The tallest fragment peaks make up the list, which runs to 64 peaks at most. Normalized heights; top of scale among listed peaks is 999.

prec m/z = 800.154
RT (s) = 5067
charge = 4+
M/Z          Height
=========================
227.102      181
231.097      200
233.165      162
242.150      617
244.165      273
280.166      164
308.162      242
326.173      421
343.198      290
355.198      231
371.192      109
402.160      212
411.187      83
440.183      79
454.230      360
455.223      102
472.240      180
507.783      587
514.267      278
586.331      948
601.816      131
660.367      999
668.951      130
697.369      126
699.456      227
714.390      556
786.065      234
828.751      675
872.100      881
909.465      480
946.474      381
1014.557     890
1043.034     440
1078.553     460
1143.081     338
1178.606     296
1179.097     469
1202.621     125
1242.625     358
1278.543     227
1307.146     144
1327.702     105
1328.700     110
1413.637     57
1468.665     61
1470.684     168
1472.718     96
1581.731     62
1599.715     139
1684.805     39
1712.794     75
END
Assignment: ETLQLEGAAEAGFVRFFEGMPEKPSTTVR (90%)
PTMs: none; Molecular formula: C142H221N37O45S; Calculated mass: 3196.5863 Da; Explained intensity: 58%; Cleavages seen: 11 of 28; Observed mass: 3196.587 Da; Order taken from the database: E1-T2, L3-Q4, G7-A8, G12-E18, G19-M20, P21-K23, P24-R29
Assignments: int(PE) (227.102) | b2 (231.097) | int(LQ) (242.150) | b3-H2O (326.173) | int(TLQ) (343.198) | int(PEK) (355.198) | int(QLE) (371.192) | b4-H2O (454.230) | b4 (472.240) | y9++ (507.783) | y11++ (601.816) | y6 (660.367) | y21+++ (786.065) | y23+++ (828.751) | y25+++ (909.465) | y9 (1014.557) | y18++ (1043.034) | y19++ (1078.553) | y20++ (1143.081) | y21++ (1178.606) | y11 (1202.621) | y23++ (1242.625) | y24++ (1307.146)

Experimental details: Organism: Mus musculus. Experimental condition: material: nuclear extract; extract: GFP-trap immunoprecipitate. Protein cleavage by trypsin. Peptides were fragmented with HCD and the spectra were recorded on Q Exactive HF-X.